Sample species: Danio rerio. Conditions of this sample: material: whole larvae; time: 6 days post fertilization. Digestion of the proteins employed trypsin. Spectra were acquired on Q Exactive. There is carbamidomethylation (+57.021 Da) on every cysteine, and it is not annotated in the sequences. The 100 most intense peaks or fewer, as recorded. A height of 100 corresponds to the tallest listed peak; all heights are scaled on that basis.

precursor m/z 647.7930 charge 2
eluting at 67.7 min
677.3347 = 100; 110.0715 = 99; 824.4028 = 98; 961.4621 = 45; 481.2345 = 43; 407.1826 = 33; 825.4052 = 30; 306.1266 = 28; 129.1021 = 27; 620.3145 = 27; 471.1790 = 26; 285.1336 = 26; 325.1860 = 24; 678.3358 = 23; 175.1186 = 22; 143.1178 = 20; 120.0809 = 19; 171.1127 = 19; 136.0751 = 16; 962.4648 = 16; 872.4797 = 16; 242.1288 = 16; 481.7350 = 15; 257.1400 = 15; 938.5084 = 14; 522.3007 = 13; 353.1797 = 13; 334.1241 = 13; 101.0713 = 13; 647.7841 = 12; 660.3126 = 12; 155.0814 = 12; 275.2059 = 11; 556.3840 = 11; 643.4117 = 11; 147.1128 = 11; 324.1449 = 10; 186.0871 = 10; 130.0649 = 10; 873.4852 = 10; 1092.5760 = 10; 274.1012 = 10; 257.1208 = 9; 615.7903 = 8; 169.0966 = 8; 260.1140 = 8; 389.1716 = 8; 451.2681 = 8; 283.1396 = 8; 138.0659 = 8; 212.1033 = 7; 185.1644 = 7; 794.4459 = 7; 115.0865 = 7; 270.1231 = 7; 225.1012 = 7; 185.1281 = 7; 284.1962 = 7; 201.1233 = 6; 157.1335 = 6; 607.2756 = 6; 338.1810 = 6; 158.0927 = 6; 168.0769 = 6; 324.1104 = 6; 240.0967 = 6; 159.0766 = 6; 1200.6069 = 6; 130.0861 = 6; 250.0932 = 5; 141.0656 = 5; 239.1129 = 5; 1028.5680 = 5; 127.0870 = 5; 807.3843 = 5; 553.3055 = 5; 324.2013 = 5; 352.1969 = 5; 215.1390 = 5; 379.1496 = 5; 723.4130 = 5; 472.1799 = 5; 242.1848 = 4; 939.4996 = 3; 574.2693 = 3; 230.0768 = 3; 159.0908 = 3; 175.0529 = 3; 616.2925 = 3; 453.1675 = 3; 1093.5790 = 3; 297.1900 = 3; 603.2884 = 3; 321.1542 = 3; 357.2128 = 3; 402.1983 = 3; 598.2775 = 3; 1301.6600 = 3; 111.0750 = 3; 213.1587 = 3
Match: M(+15.99)WHFGPGQYR
Certainty: 0.98
Other candidates: n/a
PTMs: oxidation on M1 | Calculated mass: 1293.5713 Da | Share of listed intensity explained: 63% | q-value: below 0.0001 | Neutral mass: 1293.571 Da | Order not shown by the fragments: P6-Q8
Explained peaks:
y1 175.1186
y2 338.1810
y5 620.3145
y6 677.3347
y7 824.4028
y8 961.4621
y8++ 481.2345
y9++ 574.2693
b2 334.1241
b3 471.1790
y1-NH3 158.0927
y2-NH3 321.1542
y5-NH3 603.2884
y6-NH3 660.3126
y7-NH3 807.3843
b2-CH4SO 270.1231
b3-CH4SO 407.1826
b3-H2O 453.1675
a2 306.1266
precursor-CH4SO++ 615.7903
int. GP-CO 127.0870
int. GP 155.0814
int. GQ 186.0871
int. GPG 212.1033
int. HF-CO 257.1400
int. PGQ 283.1396
int. HF 285.1336
int. WH 324.1449
imm Q 101.0713
imm H 110.0715
imm F 120.0809
imm Y 136.0751
imm W 159.0908
imm H isotope 111.0750
b3 isotope 472.1799
y8++ isotope 481.7350
precursor-CH4SO++ isotope 616.2925
y6 isotope 678.3358
y7 isotope 825.4052
y8 isotope 962.4648